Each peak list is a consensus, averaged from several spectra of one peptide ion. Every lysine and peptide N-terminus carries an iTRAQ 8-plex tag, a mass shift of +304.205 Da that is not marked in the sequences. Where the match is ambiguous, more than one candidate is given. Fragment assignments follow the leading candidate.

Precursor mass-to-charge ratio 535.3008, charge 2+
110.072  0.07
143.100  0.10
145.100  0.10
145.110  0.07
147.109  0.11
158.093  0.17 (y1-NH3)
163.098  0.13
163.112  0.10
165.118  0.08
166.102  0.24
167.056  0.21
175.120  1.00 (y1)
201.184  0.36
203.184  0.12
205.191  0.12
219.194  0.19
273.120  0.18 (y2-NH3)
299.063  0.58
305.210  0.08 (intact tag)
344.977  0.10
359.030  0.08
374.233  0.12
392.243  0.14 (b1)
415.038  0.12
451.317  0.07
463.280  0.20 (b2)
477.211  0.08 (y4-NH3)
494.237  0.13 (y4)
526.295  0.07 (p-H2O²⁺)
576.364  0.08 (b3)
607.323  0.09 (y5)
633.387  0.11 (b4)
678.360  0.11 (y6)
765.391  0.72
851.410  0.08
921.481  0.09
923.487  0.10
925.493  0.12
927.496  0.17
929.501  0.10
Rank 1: SAIGFDR
Confidence in the match: 0.99
Close rivals: none found
Modified residues: only the fixed ones; Formula: C40[13C]7H76N13[15N]O14; From protein: Small heat shock protein IbpA (ibpA, P0C054); Protein positions: 12-18; Order taken from the database: F5-D6

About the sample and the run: Source species: Escherichia coli. Fragmented using HCD.